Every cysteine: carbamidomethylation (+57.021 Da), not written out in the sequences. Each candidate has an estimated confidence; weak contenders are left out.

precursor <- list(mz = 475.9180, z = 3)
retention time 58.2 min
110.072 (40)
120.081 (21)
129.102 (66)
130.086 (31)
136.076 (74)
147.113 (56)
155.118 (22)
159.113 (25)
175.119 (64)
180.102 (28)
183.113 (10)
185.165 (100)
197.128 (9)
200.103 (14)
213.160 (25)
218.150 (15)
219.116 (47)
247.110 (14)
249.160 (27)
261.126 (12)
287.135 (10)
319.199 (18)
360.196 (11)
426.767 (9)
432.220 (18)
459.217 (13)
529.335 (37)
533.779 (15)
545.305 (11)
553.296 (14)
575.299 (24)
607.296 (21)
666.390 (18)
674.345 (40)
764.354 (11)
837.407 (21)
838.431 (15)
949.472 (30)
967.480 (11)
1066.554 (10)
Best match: VIM[Oxidation]VT[Formyl]GDHPITAK
Conf.: 90%
Not ruled out: none
Modified residues: oxidation on M3 and formylation on T5; Formula: C62H104N16O20S; Error: -0.8 ppm; Bonds covered: 9 of 12; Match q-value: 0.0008; Observed mass: 1424.732 Da
Ion assignments: Imm-H 110.072 | y(1)-H2O 129.102 | y(1)-NH3 130.086 | y(1) 147.113 | a(2) 185.165 | b(2) 213.160 | y(2) 218.150 | int M[Oxidation]V-CO 219.116 | int M[Oxidation]V 247.110 | int IM[Oxidation] 261.126 | y(3) 319.199 | b(3) 360.196 | y(5) 529.335 | y(10)(2+) 533.779 | y(11)-CH4SO(2+) 575.299 | y(11)(2+) 607.296 | y(6) 666.390 | y(8) 838.431 | y(9)-H2O 949.472 | y(9) 967.480 | y(10) 1066.554

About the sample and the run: The analysed material came from Mus musculus. Sample conditions: genotype: wild type; material: forebrain; extract: integral membrane fraction (carbonate-extracted); time: adult. Digestion of the proteins employed trypsin.